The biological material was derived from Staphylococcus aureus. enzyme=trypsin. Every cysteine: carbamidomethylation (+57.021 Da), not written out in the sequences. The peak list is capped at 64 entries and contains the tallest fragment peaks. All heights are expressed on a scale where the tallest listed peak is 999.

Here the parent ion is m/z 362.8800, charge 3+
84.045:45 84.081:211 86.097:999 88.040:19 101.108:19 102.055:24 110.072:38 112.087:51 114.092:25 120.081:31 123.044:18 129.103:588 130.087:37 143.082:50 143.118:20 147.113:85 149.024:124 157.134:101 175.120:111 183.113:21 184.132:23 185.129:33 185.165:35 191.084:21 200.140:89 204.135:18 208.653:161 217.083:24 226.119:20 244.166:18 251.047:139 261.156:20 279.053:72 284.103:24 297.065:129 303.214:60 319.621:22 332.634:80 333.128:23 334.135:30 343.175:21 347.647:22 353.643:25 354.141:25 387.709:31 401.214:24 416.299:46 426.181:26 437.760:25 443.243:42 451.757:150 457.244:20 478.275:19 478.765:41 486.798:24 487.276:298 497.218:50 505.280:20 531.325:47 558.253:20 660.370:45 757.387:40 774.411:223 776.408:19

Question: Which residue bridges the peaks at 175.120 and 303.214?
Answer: The step is 128.094; lysine (K) has residue mass 128.095 and matches it.

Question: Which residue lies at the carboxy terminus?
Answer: Arginine, symbol R.

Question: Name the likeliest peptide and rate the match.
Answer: IAKNEDLKR
Reliability: 0.99

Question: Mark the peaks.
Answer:
* 175.120 = y1
* 303.214 = y2
* 416.299 = y3
* 208.653 = y3++
* 531.325 = y4
* 660.370 = y5
* 774.411 = y6
* 387.709 = y6++
* 451.757 = y7++
* 487.276 = y8++
* 185.129 = b2
* 200.140 = y3-NH3++
* 757.387 = y6-NH3
* 443.243 = y7-NH3++
* 478.275 = y8-H2O++
* 478.765 = y8-NH3++
* 157.134 = a2
* 84.045 = immonium E-H2O
* 84.081 = immonium K-NH3
* 86.097 = immonium L/I
* 88.040 = immonium D
* 101.108 = immonium K
* 102.055 = immonium E
* 112.087 = immonium R-NH3